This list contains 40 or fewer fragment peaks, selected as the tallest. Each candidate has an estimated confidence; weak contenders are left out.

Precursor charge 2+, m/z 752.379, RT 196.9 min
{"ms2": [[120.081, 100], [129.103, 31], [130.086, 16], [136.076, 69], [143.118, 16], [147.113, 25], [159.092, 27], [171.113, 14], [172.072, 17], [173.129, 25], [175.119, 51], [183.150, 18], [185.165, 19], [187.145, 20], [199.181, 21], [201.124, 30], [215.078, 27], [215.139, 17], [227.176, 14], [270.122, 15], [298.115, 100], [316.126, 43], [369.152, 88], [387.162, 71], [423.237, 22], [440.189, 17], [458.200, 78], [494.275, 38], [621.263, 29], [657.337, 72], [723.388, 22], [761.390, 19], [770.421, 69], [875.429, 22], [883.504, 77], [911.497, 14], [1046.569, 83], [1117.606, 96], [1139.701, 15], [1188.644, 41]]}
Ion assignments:
y1: 175.119
y3: 423.237
y4: 494.275
y5: 657.337
y6: 770.421
y7: 883.504
y8: 1046.569
y9: 1117.606
y10: 1188.644
b2: 215.078
b3: 316.126
b4: 387.162
b5: 458.200
b6: 621.263
b3-H2O: 298.115
b4-H2O: 369.152
b5-H2O: 440.189
internal LL-CO: 199.181
internal LL: 227.176
Imm-F: 120.081
Imm-Y: 136.076
Leading candidate: [+43.0058]-GNTAAYLLYAFTR
How sure: 99%
Modified residues: carbamylation on the N-terminus
Monoisotopic mass: 1502.7518 Da
Explained intensity: 76%
Bonds covered: 10 of 12
Protein match: Arginine--tRNA ligase, cytoplasmic (RARS1, P54136)
Residues: 528-540
Taxon: Homo sapiens
Order taken from the database: G1-N2, F11-T12

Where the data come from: Species of origin: Homo sapiens. Recorded for this sample: run type: fraction series; strain: HEK293; material: cells; dose: 250 µg peptide; fraction: 03. Digestion: trypsin. Fragmentation was done with HCD.